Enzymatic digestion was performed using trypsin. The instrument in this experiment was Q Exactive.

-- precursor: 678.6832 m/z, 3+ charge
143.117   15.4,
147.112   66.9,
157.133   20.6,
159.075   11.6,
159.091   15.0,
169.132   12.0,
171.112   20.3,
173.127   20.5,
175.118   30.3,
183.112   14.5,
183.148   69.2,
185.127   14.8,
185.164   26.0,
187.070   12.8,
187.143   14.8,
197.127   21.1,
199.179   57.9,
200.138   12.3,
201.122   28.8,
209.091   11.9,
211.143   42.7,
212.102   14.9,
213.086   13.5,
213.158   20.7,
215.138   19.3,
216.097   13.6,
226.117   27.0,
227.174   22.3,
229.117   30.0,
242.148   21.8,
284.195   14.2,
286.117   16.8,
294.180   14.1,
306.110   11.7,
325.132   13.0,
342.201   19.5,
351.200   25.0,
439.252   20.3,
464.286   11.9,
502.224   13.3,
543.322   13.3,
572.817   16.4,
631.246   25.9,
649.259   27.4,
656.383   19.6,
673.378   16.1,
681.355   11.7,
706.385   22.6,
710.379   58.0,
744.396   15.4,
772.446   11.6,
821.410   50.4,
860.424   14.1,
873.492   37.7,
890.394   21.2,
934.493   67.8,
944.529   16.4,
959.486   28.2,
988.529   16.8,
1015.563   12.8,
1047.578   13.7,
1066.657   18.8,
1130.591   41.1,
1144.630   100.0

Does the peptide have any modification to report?
Yes. The peptide carries the following: oxidation on M8.

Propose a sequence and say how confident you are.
{"AGGSASAM[Oxidation]LQPLLDNQIGFK": 0.99}

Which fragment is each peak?
y10 1144.630, y8 934.493, y1 147.112, y7 821.410, b8 649.259, b8-H2O 631.246, y3 351.200, y6 706.385, b10 890.394, internal PLLD 439.252, internal LLD 342.201, y10(2+) 572.817, y2 294.180, y9 1047.578, internal GSA 216.097, b7 502.224, y4 464.286, internal PLLDNQ 681.355, internal SAM[Oxidation] 306.110

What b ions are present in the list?
b7, b8 and b10.

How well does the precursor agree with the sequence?
Against the calculated m/z of 678.6823, the error is +1.3 ppm.

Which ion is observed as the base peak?
Assignment for m/z 1144.630: y10, i.e. the last 10 residues (PLLDNQIGFK), charge 1+.